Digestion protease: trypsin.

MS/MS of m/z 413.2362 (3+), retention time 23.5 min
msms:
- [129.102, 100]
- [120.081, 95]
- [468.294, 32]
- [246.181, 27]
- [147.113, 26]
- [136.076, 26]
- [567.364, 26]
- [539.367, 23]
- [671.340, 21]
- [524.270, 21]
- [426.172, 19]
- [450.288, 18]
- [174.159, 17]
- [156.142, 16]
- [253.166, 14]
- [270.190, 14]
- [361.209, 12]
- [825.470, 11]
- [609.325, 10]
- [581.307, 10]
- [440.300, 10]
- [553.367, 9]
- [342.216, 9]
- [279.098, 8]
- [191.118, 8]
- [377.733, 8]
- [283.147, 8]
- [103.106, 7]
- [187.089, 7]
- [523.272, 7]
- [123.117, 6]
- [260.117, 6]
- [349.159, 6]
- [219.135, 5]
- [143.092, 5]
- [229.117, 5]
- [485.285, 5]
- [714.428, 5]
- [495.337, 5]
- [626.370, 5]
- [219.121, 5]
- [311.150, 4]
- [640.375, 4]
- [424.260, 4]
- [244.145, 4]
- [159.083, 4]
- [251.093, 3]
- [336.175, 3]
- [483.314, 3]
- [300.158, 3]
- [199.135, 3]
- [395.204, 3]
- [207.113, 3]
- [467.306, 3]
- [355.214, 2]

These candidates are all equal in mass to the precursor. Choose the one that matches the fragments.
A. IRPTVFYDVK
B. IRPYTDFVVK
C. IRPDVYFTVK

A

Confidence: 99%
Ion assignments: 129.10: y1-H2O | 120.08: Imm-F | 468.29: b4 | 246.18: y2 | 147.11: y1 | 136.08: Imm-Y | 567.36: b5 | 539.37: a5 | 671.34: y5 | 524.27: y4 | 450.29: b4-H2O | 253.17: b2-NH3 | 270.19: b2 | 361.21: y3 | 440.30: a4 | 279.10: int. YD | 714.43: b6 | 336.18: y5^2+